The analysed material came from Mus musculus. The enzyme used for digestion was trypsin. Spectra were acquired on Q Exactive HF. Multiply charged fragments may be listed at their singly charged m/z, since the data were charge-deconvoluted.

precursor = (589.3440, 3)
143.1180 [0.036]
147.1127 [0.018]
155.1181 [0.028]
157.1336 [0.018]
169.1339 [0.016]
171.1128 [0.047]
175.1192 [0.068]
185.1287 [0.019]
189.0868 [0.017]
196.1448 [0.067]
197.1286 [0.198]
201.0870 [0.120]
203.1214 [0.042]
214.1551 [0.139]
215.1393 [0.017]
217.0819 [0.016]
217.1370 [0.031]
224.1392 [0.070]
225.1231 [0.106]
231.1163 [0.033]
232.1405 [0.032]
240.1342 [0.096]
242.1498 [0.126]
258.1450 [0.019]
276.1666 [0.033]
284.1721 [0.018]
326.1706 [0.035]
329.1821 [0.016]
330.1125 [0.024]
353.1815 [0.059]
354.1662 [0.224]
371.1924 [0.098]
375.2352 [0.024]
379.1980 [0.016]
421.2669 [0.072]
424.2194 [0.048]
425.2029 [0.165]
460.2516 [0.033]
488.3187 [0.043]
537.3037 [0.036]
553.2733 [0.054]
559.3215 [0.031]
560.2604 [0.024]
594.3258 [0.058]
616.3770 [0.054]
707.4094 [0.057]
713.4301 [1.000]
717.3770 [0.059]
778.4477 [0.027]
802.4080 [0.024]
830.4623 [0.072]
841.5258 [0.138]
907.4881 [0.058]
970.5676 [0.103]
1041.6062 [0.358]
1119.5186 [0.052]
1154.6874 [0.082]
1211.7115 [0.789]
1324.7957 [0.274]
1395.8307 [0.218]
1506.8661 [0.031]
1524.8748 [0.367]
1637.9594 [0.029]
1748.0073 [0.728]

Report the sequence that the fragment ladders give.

The precursor is at m/z 589.3440, its charge is 3+, and its neutral mass is 1765.010 Da.

The y series is read from the C-terminus and starts from water plus a proton (19.018):
y1 175.1192: +156.1014 = R
y2 276.1666: +101.0474 = T
y3 375.2352: +99.0686 = V
y4 488.3187: +113.0835 = L/I
y5 616.3770: +128.0583 = Q
y6 713.4301: +97.0531 = P
y7 841.5258: +128.0957 = K
y8 970.5676: +129.0418 = E
y9 1041.6062: +71.0386 = A
y10 1154.6874: +113.0812 = L/I
y11 1211.7115: +57.0241 = G
y12 1324.7957: +113.0842 = L/I
y13 1395.8307: +71.0350 = A
y14 1524.8748: +129.0441 = E
y15 1637.9594: +113.0846 = L/I
Mass difference, last y ion to MH+: 128.06 = Q

b series, N-terminal end first, starting from the mass of a proton (1.007):
b2 242.1498: +241.1425 = a mass that would fit L/I + Q
b3 371.1924: +129.0426 = E

Matched peptide: QLEALGLAEKPQLVTR. Calculated mass: 1765.010 Da. Note that the steps do not separate L from I.

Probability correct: 0.99
Ion assignments:
* 143.1180 = int. LG-CO
* 157.1336 = int. AL-CO
* 171.1128 = int. LG
* 175.1192 = y1
* 185.1287 = int. AL
* 201.0870 = int. EA
* 214.1551 = a2
* 224.1392 = b2-H2O
* 225.1231 = b2-NH3
* 240.1342 = int. EK-H2O
* 242.1498 = b2
* 258.1450 = int. EK
* 276.1666 = y2
* 329.1821 = int. AEK
* 353.1815 = b3-H2O
* 354.1662 = b3-NH3
* 371.1924 = b3
* 375.2352 = y3
* 421.2669 = y7++
* 424.2194 = b4-H2O
* 425.2029 = b4-NH3
* 488.3187 = y4
* 537.3037 = b5-H2O
* 594.3258 = b6-H2O
* 616.3770 = y5
* 707.4094 = b7-H2O
* 713.4301 = y6
* 778.4477 = b8-H2O
* 841.5258 = y7
* 907.4881 = b9-H2O
* 970.5676 = y8
* 1041.6062 = y9
* 1154.6874 = y10
* 1211.7115 = y11
* 1324.7957 = y12
* 1395.8307 = y13
* 1506.8661 = y14-H2O
* 1524.8748 = y14
* 1637.9594 = y15